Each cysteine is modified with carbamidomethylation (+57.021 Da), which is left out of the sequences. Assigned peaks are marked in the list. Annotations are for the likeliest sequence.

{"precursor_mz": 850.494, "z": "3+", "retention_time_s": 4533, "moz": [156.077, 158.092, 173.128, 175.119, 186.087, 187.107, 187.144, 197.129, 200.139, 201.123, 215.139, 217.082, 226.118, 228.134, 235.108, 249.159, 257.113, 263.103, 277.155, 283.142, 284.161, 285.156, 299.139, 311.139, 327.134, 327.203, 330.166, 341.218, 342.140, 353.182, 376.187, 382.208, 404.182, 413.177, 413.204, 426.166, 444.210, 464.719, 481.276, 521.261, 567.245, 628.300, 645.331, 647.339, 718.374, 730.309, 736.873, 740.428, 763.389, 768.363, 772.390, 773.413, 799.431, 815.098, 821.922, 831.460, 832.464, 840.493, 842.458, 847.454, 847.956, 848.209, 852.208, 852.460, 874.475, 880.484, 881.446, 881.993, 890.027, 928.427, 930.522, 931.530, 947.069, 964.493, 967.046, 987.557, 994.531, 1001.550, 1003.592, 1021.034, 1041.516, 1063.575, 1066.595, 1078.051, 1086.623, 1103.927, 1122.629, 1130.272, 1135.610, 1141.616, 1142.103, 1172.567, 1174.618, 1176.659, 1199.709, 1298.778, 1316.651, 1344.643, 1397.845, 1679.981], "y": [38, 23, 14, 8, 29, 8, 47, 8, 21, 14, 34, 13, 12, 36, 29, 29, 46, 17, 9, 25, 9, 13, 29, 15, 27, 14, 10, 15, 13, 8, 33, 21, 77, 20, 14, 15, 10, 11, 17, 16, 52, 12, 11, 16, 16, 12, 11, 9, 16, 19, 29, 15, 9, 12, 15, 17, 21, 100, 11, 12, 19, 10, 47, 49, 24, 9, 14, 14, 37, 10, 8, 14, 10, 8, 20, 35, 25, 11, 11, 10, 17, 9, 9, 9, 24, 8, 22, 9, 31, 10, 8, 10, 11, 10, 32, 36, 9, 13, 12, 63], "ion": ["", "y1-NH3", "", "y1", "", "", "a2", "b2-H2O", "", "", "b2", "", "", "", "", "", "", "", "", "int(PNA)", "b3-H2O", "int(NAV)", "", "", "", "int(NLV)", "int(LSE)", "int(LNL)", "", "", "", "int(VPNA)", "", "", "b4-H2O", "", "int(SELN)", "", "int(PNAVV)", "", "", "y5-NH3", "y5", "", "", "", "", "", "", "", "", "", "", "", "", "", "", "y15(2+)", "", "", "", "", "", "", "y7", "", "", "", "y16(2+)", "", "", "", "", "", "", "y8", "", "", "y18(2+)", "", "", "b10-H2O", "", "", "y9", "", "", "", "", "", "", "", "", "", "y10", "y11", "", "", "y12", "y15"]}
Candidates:
  TLSELNLVPNAVVLVLTKEQVNR - 99%
Elemental formula: C113H197N31O35
Monoisotopic mass: 2548.4588 Da
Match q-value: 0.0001
Protein: UBX domain-containing protein 4 (CG8042-RB, E8NH00)
Position in protein: 203-225
Species: Drosophila melanogaster
Observed mass: 2548.460 Da
Order not shown by the fragments: T1-L2, S3-L5, N6-L7, P9-A11, T17-K18, E19-N22

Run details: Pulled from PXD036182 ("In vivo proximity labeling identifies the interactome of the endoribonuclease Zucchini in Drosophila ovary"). Species sampled: Drosophila melanogaster. Proteins were subjected to digestion with trypsin. The fragmentation method was HCD, and the measurements were made on Orbitrap Eclipse.